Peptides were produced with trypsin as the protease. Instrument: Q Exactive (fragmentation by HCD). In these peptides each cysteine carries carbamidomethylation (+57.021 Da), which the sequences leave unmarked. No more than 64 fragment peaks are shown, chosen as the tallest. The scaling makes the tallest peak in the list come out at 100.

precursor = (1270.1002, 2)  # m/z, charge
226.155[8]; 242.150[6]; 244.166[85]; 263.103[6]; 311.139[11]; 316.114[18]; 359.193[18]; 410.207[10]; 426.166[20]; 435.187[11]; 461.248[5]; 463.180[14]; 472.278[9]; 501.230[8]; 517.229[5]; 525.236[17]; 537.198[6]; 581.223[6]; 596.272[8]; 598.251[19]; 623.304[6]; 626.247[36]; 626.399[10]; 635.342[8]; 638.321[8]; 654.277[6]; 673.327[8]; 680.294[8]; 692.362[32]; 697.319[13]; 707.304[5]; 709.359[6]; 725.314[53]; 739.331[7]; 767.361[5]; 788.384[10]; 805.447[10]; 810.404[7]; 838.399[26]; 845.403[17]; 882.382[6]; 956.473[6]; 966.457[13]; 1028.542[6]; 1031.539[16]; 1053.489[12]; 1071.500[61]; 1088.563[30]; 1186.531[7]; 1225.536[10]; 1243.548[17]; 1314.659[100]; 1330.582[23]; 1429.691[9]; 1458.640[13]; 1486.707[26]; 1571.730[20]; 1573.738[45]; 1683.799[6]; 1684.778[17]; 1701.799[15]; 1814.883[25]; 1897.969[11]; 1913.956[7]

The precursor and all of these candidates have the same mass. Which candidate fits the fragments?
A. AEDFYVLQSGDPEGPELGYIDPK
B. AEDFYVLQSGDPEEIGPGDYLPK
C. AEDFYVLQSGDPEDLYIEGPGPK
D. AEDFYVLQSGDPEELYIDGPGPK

The answer is A.

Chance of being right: 0.99
Identified fragments: 244.17 (y2), 359.19 (y3), 472.28 (y4), 635.34 (y5), 692.36 (y6), 805.45 (y7), 1031.54 (y9), 1088.56 (y10), 1314.66 (y12), 1429.69 (y13), 1486.71 (y14), 1573.74 (y15), 1701.80 (y16), 1814.88 (y17), 1913.96 (y18), 316.11 (b3), 463.18 (b4), 626.25 (b5), 725.31 (b6), 838.40 (b7), 966.46 (b8), 1053.49 (b9), 1225.54 (b11), 226.16 (y2-H2O), 1683.80 (y16-H2O), 1684.78 (y16-NH3), 707.30 (b6-H2O), 435.19 (a4), 598.25 (a5), 697.32 (a6), 810.40 (a7), 242.15 (int LQ), 263.10 (int DF), 311.14 (int FY), 410.21 (int FYV), 426.17 (int DFY), 525.24 (int DFYV), 623.30 (int PEGPEL)